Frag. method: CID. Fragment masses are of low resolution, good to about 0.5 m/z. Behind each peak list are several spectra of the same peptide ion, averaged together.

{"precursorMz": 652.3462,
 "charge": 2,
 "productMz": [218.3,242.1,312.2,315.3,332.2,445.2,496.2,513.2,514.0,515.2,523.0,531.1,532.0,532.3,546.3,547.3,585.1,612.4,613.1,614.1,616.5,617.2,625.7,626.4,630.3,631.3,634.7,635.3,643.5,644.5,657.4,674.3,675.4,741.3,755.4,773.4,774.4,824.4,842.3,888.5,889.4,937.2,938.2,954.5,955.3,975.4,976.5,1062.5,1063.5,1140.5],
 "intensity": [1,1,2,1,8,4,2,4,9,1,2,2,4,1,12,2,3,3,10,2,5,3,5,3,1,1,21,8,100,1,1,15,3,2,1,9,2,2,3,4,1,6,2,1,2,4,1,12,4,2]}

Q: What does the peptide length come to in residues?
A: A total of 12 residues.

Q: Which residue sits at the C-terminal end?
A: Lysine [K].

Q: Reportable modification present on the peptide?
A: The answer is no.

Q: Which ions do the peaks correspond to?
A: {"y_3+ +NAK": 332.2, "y_4+ +L": 445.2, "y_5+ +T": 546.3, "y_6+ +Q": 674.3, "y_7+ +V": 773.4, "y_8+ +D": 888.5, "y_9+ +S": 975.4, "y_10+ +S": 1062.5, "y_10++": 532.0, "b_5+": 531.1, "b_6+ +V": 630.3, "b_3-NH3+": 312.2, "b_5-H2O+": 513.2, "b_6-H2O+": 612.4, "b_6-NH3+": 613.1, "b_8-NH3+": 842.3, "b_9-NH3+": 955.3, "precursor-H2O++": 643.5, "y_5+ isotope": 547.3, "b_6-NH3+ isotope": 614.1, "y_6+ isotope": 675.4, "y_7+ isotope": 774.4, "y_8+ isotope": 889.4, "y_9+ isotope": 976.5, "y_10+ isotope": 1063.5}

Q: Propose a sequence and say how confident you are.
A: QLSSDVQTLNAK
Match confidence: 99%
Competing matches: n/a

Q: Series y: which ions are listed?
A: y3, y4, y5, y6, y7, y8, y9 and y10.

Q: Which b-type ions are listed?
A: b5 and b6.

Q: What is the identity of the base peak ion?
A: The signal at m/z 643.5 corresponds to precursor-H2O++, namely the whole peptide after loss of water.